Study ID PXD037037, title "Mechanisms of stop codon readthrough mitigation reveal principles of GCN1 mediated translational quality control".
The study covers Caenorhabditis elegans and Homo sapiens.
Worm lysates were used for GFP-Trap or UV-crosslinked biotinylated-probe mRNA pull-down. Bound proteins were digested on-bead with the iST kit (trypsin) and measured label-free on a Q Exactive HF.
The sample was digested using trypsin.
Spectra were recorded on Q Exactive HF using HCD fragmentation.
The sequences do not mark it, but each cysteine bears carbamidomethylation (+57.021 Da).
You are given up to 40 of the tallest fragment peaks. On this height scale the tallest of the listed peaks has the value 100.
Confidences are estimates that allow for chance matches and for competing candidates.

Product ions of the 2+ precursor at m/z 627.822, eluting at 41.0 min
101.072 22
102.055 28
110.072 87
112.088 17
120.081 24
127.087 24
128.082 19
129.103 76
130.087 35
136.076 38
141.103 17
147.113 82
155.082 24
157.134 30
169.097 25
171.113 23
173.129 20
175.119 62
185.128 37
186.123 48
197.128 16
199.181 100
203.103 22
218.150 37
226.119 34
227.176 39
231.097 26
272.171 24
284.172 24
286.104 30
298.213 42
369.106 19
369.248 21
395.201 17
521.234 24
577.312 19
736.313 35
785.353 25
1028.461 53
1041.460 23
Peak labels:
mz,ion
102.055,imm(E)
110.072,imm(H)
129.103,y1-18
130.087,y1-17
147.113,y1
199.181,a2
227.176,b2
284.172,y2
395.201,y3-18
1028.461,y10
Proposed sequence: LLGSVDGAEEHK
Est. probability: 0.90
Chemical formula: C53H87N15O20 | Source protein: SAP domain-containing protein (CELE_Y53G8AR.6, Q9N3G0) | Taxon: Caenorhabditis elegans | Stretches of unproven order: G3-E10